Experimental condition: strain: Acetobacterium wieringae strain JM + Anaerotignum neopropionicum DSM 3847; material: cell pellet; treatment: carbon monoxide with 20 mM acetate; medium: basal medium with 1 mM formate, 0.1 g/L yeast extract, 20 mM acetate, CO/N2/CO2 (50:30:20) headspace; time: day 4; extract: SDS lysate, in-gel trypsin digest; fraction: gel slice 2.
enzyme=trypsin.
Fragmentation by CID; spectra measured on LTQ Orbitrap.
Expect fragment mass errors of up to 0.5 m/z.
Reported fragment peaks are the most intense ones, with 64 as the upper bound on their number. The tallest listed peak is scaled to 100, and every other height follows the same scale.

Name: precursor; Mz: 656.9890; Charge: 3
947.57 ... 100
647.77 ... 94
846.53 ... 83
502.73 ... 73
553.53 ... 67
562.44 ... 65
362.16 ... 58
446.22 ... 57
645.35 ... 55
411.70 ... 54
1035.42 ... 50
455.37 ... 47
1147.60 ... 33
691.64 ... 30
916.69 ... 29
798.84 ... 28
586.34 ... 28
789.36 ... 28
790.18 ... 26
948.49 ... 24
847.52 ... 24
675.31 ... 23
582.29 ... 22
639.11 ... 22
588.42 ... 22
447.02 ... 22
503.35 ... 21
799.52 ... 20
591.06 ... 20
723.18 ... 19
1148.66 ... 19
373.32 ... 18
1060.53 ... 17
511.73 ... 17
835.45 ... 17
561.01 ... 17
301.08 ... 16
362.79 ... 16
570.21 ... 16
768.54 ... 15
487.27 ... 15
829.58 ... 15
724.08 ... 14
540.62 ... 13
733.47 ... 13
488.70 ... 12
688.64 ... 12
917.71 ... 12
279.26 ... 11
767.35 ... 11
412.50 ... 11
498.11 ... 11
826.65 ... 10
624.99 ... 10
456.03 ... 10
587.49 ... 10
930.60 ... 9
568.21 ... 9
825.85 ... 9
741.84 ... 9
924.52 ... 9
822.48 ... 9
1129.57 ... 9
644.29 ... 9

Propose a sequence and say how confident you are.
HYEGVHVSITGNSTNPTR
Confidence: 0.99

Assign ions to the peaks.
947.57 -> y9 | 647.77 -> b12++ | 846.53 -> y8 | 553.53 -> b10-H2O++ | 562.44 -> b10++ | 362.16 -> b6++ | 411.70 -> b7++ | 455.37 -> b8++ | 1147.60 -> y11 | 691.64 -> b13++ | 916.69 -> y17++ | 586.34 -> b5 | 789.36 -> y7 | 948.49 -> y9 13C | 675.31 -> y6 | 588.42 -> y5 | 591.06 -> b11++ | 1148.66 -> y11 13C | 373.32 -> y3 | 1060.53 -> y10 | 511.73 -> b9++ | 487.27 -> b4 or y4 | 587.49 -> b5 13C | 741.84 -> b14++ or y14++ | 822.48 -> b7

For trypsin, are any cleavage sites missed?
There are none.

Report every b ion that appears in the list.
b5, b6, b7, b8, b9, b10, b11, b12 and b13.

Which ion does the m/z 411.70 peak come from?
m/z: 411.70 | Ion: b7++ | Description: the first 7 residues (HYEGVHV), charge 2+

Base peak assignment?
The peak at m/z 947.57 is assigned to y9, which represents the last 9 residues (TGNSTNPTR), charge 1+.